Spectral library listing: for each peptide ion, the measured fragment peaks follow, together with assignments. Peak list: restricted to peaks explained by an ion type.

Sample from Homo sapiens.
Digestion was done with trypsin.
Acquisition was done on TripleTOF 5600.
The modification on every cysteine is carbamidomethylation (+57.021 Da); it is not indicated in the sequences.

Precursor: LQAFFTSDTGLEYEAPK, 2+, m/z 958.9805
- 120.080  40 = Imm-F
- 191.117  17 = internal AF-CO
- 219.114  25 = internal AF
- 225.121  27 = b2-NH3
- 242.147  100 = b2
- 243.134  35 = internal LE
- 244.165  53 = y2
- 313.190  66 = b3
- 315.208  28 = y3
- 366.185  18 = internal AFF
- 444.246  22 = y4
- 460.261  20 = b4
- 607.303  30 = y5
- 1122.550  34 = y10
- 1209.567  35 = y11
- 1310.611  37 = b12
- 1457.700  40 = y13
Probability correct: 99%

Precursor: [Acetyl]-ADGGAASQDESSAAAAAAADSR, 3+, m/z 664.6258
- 229.082  27 = b2
- 262.154  64 = y2
- 286.103  68 = b3
- 343.129  100 = b4
- 414.165  29 = b5
- 448.212  20 = y4
- 485.204  27 = b6
- 519.254  29 = y5
- 590.287  33 = y6
- 661.335  67 = y7
- 732.367  77 = y8
- 803.414  54 = y9
- 1048.521  22 = y12
Probability correct: 99%